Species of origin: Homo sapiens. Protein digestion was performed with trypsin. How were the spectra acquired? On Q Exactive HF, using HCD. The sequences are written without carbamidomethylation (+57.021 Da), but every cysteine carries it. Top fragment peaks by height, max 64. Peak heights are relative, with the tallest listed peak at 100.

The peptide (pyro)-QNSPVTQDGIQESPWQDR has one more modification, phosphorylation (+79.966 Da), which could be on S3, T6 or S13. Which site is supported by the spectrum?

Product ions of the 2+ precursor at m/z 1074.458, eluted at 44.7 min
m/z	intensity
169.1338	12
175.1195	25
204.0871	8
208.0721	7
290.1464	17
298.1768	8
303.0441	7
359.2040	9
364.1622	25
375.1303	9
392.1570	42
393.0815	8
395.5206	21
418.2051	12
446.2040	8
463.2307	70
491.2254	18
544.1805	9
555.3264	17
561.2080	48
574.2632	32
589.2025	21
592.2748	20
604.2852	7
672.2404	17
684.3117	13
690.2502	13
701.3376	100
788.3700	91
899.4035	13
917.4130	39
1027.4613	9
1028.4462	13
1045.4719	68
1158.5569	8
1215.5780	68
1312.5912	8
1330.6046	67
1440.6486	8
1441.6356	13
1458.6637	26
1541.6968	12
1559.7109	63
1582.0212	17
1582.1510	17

The location is S3: (pyro)-QNS(ph)PVTQDGIQESPWQDR. The observation of b3 at 393.0815, b5 at 589.2025 and y13 at 1559.7109 is consistent with S3 and inconsistent with T6. The fragment evidence, y6 at 788.3700, y8 at 1045.4719 and y10 at 1215.5780, agrees with S3 but not with S13.

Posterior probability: 99%
Assignments:
y1: 175.1195
b2-H2O: 208.0721
y2: 290.1464
internal PVT: 298.1768
b4-H3PO4: 392.1570
b3: 393.0815
y3: 418.2051
b5-H3PO4: 491.2254
a5: 561.2080
b5: 589.2025
b6-H3PO4: 592.2748
y4: 604.2852
b6-H2O: 672.2404
y5-NH3: 684.3117
b6: 690.2502
y5: 701.3376
y6: 788.3700
y7-H2O: 899.4035
y7: 917.4130
y8-H2O: 1027.4613
y8-NH3: 1028.4462
y8: 1045.4719
y9: 1158.5569
y10: 1215.5780
y11-H2O: 1312.5912
y11: 1330.6046
y12-H2O: 1440.6486
y12-NH3: 1441.6356
y12: 1458.6637
y13-H2O: 1541.6968
y13: 1559.7109